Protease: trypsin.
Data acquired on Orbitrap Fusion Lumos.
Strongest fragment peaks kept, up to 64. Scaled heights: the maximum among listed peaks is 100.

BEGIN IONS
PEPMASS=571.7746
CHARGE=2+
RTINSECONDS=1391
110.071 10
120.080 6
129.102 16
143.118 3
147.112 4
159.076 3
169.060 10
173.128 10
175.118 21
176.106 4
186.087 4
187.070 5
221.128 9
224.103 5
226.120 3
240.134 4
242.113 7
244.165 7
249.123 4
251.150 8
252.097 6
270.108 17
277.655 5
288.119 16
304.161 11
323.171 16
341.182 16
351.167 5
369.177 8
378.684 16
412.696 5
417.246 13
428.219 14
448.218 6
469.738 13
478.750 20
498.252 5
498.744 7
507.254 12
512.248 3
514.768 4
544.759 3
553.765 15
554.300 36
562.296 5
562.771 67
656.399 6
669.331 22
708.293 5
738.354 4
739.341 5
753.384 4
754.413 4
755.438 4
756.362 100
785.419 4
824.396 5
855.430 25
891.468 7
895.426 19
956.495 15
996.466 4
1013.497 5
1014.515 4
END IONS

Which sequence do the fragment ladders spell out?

The precursor at m/z 571.7746 with charge 2+ has a neutral mass of 1141.535 Da.

y series | from C-terminus | start H2O + H+ (19.018):
y1 175.118: +156.100 = R
y2 304.161: +129.043 = E
y3 417.246: +113.085 = L/I
y4 554.300: +137.054 = H
y5 669.331: +115.031 = D
y6 756.362: +87.031 = S
y7 855.430: +99.068 = V
y9 1013.497: +158.067 = possibly A + S, or G + T
The gap from the last y ion to the whole peptide (MH+) is 129.04, which corresponds to E

b series, read from the N-terminus, beginning at a proton (1.007):
b 187.070: +186.063 = possibly W, or A + D, or E + G
b 288.119: +101.049 = T

b 187.070 plus y 1013.497 differs from the neutral mass plus two protons by 57.02 = G

Peptide matched to the spectrum: EGTVSDHIER, computed mass 1141.536 Da. The masses do not tell L from I, so that choice is not read from the ladders.

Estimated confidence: 0.99
Peaks accounted for:
| m/z | ion |
|---|---|
| 175.118 | y1 |
| 304.161 | y2 |
| 417.246 | y3 |
| 554.300 | y4 |
| 669.331 | y5 |
| 756.362 | y6 |
| 378.684 | y6^2 |
| 855.430 | y7 |
| 428.219 | y7^2 |
| 1013.497 | y9 |
| 507.254 | y9^2 |
| 187.070 | b2 |
| 288.119 | b3 |
| 738.354 | y6-H2O |
| 739.341 | y6-NH3 |
| 469.738 | y8-H2O^2 |
| 996.466 | y9-NH3 |
| 498.252 | y9-H2O^2 |
| 498.744 | y9-NH3^2 |
| 169.060 | b2-H2O |
| 270.108 | b3-H2O |
| 369.177 | b4-H2O |
| 708.293 | b7-H2O |
| 159.076 | a2 |
| 562.771 | precursor-H2O^2 |
| 251.150 | HI internal |
| 110.071 | immonium H |